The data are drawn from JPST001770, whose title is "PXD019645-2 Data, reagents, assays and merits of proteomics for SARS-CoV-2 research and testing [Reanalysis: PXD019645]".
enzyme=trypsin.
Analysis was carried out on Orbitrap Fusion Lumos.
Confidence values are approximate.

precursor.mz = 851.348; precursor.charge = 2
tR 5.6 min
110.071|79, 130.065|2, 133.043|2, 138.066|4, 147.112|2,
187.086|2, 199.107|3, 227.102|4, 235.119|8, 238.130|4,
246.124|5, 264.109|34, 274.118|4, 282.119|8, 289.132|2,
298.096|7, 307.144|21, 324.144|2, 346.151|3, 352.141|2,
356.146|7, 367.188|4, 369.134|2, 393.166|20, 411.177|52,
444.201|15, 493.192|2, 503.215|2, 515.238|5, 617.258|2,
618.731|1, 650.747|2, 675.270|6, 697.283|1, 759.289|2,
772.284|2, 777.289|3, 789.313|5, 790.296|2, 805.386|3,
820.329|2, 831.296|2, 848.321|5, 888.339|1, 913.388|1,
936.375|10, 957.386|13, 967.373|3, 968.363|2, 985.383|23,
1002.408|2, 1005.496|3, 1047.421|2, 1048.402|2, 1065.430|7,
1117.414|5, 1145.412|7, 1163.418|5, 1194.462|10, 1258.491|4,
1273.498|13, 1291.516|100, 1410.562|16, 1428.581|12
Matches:
#1 SWHPEEFNC(+57.02)AHC(+57.02)K (99%)
PTMs: carbamidomethylation on C9 and carbamidomethylation on C12 | Formula: C73H100N22O22S2 | Calculated mass: 1700.6824 Da | Backbone bonds with an ion: 11 of 12 | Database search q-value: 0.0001 | Measured neutral mass: 1700.681 Da
Ions assigned:
110.071|79 "immonium H", 130.065|2 "?", 133.043|2 "immonium C(cam)", 138.066|4 "?", 147.112|2 "y1",
187.086|2 "?", 199.107|3 "internal PE-CO", 227.102|4 "internal PE", 235.119|8 "internal HP", 238.130|4 "?",
246.124|5 "a2", 264.109|34 "?", 274.118|4 "b2", 282.119|8 "?", 289.132|2 "y2-H2O",
298.096|7 "internal HC(+57.02)", 307.144|21 "y2", 324.144|2 "internal WH", 346.151|3 "?", 352.141|2 "?",
356.146|7 "internal PEE", 367.188|4 "?", 369.134|2 "internal C(+57.02)AH", 393.166|20 "b3-H2O", 411.177|52 "b3",
444.201|15 "y3", 493.192|2 "?", 503.215|2 "internal PEEF", 515.238|5 "y4", 617.258|2 "internal PEEFN",
618.731|1 "?", 650.747|2 "?", 675.270|6 "y5", 697.283|1 "?", 759.289|2 "?",
772.284|2 "y6-NH3", 777.289|3 "internal PEEFNC(+57.02)", 789.313|5 "y6", 790.296|2 "?", 805.386|3 "?",
820.329|2 "?", 831.296|2 "?", 848.321|5 "?", 888.339|1 "?", 913.388|1 "b7",
936.375|10 "y7", 957.386|13 "?", 967.373|3 "?", 968.363|2 "?", 985.383|23 "?",
1002.408|2 "?", 1005.496|3 "?", 1047.421|2 "y8-H2O", 1048.402|2 "y8-NH3", 1065.430|7 "y8",
1117.414|5 "?", 1145.412|7 "?", 1163.418|5 "?", 1194.462|10 "y9", 1258.491|4 "b10",
1273.498|13 "y10-H2O", 1291.516|100 "y10", 1410.562|16 "y11-H2O", 1428.581|12 "y11"